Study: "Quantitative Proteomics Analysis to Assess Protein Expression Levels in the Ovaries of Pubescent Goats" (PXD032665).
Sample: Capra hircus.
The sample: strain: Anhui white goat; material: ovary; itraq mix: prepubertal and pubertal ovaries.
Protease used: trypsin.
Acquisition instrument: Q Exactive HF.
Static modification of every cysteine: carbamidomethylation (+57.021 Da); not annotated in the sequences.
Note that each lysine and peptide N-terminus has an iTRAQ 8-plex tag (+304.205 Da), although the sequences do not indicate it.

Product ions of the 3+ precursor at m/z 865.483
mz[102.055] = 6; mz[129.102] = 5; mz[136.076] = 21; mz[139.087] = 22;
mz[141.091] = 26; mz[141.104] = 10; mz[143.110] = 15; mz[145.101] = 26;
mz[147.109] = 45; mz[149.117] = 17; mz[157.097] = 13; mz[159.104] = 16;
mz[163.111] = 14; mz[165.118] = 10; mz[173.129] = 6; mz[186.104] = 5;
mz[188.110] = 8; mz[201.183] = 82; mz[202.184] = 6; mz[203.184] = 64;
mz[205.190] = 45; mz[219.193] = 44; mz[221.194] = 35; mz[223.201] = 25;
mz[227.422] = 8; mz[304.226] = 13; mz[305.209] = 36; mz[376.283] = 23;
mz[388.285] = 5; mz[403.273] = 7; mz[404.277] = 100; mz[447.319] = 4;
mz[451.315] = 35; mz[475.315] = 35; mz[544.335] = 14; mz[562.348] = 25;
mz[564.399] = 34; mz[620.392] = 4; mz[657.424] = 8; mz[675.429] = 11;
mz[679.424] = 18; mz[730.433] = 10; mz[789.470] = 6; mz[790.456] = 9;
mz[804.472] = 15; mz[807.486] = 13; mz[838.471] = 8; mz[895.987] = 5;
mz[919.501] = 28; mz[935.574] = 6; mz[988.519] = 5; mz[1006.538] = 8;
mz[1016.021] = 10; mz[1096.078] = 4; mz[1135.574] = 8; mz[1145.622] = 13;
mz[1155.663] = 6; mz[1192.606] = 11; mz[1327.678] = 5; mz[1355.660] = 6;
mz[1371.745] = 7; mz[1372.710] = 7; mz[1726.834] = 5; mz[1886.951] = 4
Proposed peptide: VASLEDSEGYKQDLK - firm, 99%
Formula: C93[13C]21H188N27[15N]3O37; Calculated monoisotopic mass: 2593.4367 Da; Share of listed intensity explained: 45%; Bonds covered: 14 of 14; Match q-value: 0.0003; Residues the ladder does not order: none
Ions assigned:
mz[102.055] = 6 (imm E); mz[129.102] = 5 (n/a); mz[136.076] = 21 (imm Y); mz[139.087] = 22 (n/a);
mz[141.091] = 26 (n/a); mz[141.104] = 10 (n/a); mz[143.110] = 15 (n/a); mz[145.101] = 26 (n/a);
mz[147.109] = 45 (n/a); mz[149.117] = 17 (n/a); mz[157.097] = 13 (n/a); mz[159.104] = 16 (n/a);
mz[163.111] = 14 (n/a); mz[165.118] = 10 (n/a); mz[173.129] = 6 (n/a); mz[186.104] = 5 (n/a);
mz[188.110] = 8 (n/a); mz[201.183] = 82 (n/a); mz[202.184] = 6 (n/a); mz[203.184] = 64 (n/a);
mz[205.190] = 45 (n/a); mz[219.193] = 44 (n/a); mz[221.194] = 35 (n/a); mz[223.201] = 25 (n/a);
mz[227.422] = 8 (n/a); mz[304.226] = 13 (n/a); mz[305.209] = 36 (cleaved tag); mz[376.283] = 23 (a1+);
mz[388.285] = 5 (n/a); mz[403.273] = 7 (n/a); mz[404.277] = 100 (b1+); mz[447.319] = 4 (a2+);
mz[451.315] = 35 (y1+); mz[475.315] = 35 (b2+); mz[544.335] = 14 (b3-H2O+); mz[562.348] = 25 (b3+);
mz[564.399] = 34 (y2+); mz[620.392] = 4 (y5++); mz[657.424] = 8 (b4-H2O+); mz[675.429] = 11 (b4+);
mz[679.424] = 18 (y3+); mz[730.433] = 10 (y7++); mz[789.470] = 6 (y4-H2O+); mz[790.456] = 9 (y4-NH3+);
mz[804.472] = 15 (b5+); mz[807.486] = 13 (y4+); mz[838.471] = 8 (y9++); mz[895.987] = 5 (y10++);
mz[919.501] = 28 (b6+); mz[935.574] = 6 (n/a); mz[988.519] = 5 (b7-H2O+); mz[1006.538] = 8 (b7+);
mz[1016.021] = 10 (b13++); mz[1096.078] = 4 (y14++); mz[1135.574] = 8 (b8+); mz[1145.622] = 13 (n/a);
mz[1155.663] = 6 (n/a); mz[1192.606] = 11 (b9+); mz[1327.678] = 5 (n/a); mz[1355.660] = 6 (b10+);
mz[1371.745] = 7 (n/a); mz[1372.710] = 7 (n/a); mz[1726.834] = 5 (n/a); mz[1886.951] = 4 (n/a)